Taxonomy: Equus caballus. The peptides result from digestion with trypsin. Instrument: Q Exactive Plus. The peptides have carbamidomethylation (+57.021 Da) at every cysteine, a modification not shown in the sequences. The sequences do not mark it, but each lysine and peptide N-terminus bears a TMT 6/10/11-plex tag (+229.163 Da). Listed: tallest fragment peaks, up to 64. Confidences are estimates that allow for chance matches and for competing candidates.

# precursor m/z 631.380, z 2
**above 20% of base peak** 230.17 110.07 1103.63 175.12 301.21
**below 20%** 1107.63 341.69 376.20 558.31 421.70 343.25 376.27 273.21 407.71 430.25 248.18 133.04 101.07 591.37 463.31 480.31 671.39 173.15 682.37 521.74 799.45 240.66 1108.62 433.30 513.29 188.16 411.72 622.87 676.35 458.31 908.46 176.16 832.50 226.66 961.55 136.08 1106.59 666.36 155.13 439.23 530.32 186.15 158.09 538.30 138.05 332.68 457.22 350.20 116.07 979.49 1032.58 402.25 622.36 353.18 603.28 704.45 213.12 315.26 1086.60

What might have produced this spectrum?
AEQLQSK (99%)

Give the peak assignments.
101.07 imm Q | 230.17 cleaved tag | 273.21 a1 | 301.21 b1 | 376.27 y1 | 402.25 a2 | 430.25 b2 | 463.31 y2 | 530.32 a3 | 558.31 b3 | 591.37 y3 | 622.36 parent-18^2 | 622.87 parent-17^2 | 671.39 b4 | 704.45 y4 | 799.45 b5 | 832.50 y5 | 961.55 y6

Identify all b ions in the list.
b1, b2, b3, b4 and b5.

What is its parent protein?
Fc gamma binding protein (FCGBP, A0A3Q2I7S8), residues 759 to 765.

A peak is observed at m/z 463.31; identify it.
That peak, m/z 463.31, is y2: the last 2 residues (SK), charge 1+.

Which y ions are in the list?
y1, y2, y3, y4, y5 and y6.